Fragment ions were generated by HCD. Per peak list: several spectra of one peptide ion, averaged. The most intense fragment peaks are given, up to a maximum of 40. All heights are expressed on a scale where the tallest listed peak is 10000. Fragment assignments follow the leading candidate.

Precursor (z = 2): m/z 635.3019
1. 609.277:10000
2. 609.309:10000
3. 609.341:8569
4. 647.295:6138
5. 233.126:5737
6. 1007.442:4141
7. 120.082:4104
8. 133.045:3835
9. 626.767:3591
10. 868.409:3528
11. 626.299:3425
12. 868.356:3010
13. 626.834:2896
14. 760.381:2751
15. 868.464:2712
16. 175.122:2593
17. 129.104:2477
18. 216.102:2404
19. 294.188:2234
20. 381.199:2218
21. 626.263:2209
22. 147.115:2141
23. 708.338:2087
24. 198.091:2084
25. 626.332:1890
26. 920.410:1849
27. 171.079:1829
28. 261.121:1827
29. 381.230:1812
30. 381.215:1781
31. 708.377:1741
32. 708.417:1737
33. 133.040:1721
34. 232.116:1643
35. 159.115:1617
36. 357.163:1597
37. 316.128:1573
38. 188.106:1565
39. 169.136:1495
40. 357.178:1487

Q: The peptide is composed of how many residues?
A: Its length is 11 residues.

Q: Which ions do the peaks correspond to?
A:
y1 +K: 147.12
y3 +SF: 381.22
y5 +PM: 609.31
y6 +V: 708.38
y7 +C[Carbamidomethyl]: 868.41
b2 +QS: 216.10
y1-18: 129.10
b2-18: 198.09
a2: 188.11
precursor-18^2+: 626.30
C[Carbamidomethyl]VP internal: 357.16
imm(F): 120.08
imm(C(cam)): 133.05

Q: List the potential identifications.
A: QSSVC[Carbamidomethyl]VPMSFK
Assignment confidence: very high, 99%

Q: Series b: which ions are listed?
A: b2.

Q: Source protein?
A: Keratin-associated protein 12-2 (KRTAP12-2, P59991), residues 61 to 71.